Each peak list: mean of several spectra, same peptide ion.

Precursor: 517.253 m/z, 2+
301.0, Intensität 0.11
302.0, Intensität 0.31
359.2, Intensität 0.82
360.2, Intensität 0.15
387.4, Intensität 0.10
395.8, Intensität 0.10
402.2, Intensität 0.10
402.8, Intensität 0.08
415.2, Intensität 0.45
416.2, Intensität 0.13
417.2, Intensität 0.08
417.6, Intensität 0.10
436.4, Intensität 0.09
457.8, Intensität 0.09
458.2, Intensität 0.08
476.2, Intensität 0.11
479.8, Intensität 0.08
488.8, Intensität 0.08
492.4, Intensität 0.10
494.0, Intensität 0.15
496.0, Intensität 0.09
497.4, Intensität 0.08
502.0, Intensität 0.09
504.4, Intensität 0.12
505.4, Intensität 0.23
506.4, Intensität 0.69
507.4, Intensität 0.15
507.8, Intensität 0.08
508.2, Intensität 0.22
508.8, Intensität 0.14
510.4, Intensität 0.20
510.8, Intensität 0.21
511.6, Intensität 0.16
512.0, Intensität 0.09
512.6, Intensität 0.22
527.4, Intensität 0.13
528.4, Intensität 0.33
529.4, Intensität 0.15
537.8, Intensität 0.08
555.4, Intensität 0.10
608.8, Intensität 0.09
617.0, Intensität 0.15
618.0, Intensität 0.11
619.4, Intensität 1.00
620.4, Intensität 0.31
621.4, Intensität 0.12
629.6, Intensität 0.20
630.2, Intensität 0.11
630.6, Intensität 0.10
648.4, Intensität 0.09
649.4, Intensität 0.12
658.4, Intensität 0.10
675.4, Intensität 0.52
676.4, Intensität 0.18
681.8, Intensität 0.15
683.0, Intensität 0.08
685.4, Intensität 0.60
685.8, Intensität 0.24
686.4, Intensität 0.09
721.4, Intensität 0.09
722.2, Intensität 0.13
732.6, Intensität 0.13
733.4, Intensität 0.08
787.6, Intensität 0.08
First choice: DDALLM(ox)PSR [confident, 99%]
Modified residues: oxidation on M6
Formula: C42H72N12O16S
Calculated mass: 1032.4910 Da
Explained intensity: 47%
Bond coverage: 4 of 8
Peak assignments: 359.2 y3 +PSR; 506.4 y4 +M(ox); 619.4 y5 +L; 732.6 y6 +L; 302.0 b3 +DDA; 415.2 b4 +L; 528.4 b5 +L; 675.4 b6 +M(ox); 510.4 b5-H2O; 360.2 y3 13C; 416.2 b4 13C; 507.4 y4 13C; 529.4 b5 13C; 620.4 y5 13C; 676.4 b6 13C

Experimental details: The biological source of the sample is Danio rerio. Fragmented by CID. The fragment scans are low resolution (about ±0.5 m/z).